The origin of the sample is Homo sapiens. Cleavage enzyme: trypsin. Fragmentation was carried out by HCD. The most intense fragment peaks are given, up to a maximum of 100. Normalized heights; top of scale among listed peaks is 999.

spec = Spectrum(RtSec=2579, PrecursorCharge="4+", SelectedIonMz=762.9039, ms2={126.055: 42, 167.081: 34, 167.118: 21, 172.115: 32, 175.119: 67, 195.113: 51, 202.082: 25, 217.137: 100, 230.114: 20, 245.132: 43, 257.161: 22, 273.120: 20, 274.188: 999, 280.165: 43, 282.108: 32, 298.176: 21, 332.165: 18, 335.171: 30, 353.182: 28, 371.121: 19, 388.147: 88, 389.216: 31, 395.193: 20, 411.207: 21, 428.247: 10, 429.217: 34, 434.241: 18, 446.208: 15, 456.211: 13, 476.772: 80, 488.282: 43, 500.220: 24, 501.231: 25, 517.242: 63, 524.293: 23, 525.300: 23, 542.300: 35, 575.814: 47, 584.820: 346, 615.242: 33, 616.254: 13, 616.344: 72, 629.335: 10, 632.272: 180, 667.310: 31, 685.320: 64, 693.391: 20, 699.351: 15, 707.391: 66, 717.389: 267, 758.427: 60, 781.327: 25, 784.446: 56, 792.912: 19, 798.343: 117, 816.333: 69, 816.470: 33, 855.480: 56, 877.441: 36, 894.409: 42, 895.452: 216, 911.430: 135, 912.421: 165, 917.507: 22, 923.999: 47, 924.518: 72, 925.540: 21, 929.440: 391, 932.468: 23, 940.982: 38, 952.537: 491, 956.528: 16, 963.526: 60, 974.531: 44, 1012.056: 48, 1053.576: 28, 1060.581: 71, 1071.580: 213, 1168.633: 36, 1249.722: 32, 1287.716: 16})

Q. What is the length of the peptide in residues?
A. Residues: 30.

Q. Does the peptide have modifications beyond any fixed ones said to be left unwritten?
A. No, nothing to report.

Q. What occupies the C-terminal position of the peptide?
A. R, that is, arginine.

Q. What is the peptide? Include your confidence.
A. MISNADPSIPPPPRAPAPAPPGTVTQVDVR
Reliability: 99%
Not ruled out: nothing close

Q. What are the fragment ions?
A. 175.119 -> y(1) | 274.188 -> y(2) | 389.216 -> y(3) | 195.113 -> y(3)(2+) | 488.282 -> y(4) | 616.344 -> y(5) | 717.389 -> y(6) | 917.507 -> y(8) | 974.531 -> y(9) | 1071.580 -> y(10) | 1168.633 -> y(11) | 584.820 -> y(11)(2+) | 963.526 -> y(19)(2+) | 1012.056 -> y(20)(2+) | 1060.581 -> y(21)(2+) | 707.391 -> y(21)(3+) | 245.132 -> b(2) | 332.165 -> b(3) | 446.208 -> b(4) | 517.242 -> b(5) | 632.272 -> b(6) | 929.440 -> b(9) | 940.982 -> b(19)(2+) | 257.161 -> y(2)-NH3 | 956.528 -> y(9)-H2O | 1053.576 -> y(10)-H2O | 575.814 -> y(11)-H2O(2+) | 500.220 -> b(5)-NH3 | 615.242 -> b(6)-NH3 | 798.343 -> b(8)-H2O | 911.430 -> b(9)-H2O | 912.421 -> b(9)-NH3 | 932.468 -> b(19)-NH3(2+) | 217.137 -> a(2) | 202.082 -> internal SN | 230.114 -> internal TQ | 273.120 -> internal SNA | 280.165 -> internal PSI-H2O | 298.176 -> internal PSI | 353.182 -> internal PPGT | 388.147 -> internal SNAD | 434.241 -> internal PAPAP

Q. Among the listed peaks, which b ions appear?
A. b2, b3, b4, b5, b6, b9 and b19.

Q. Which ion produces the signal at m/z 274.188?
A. The peak at m/z 274.188 is y(2): the last 2 residues (VR), charge 1+.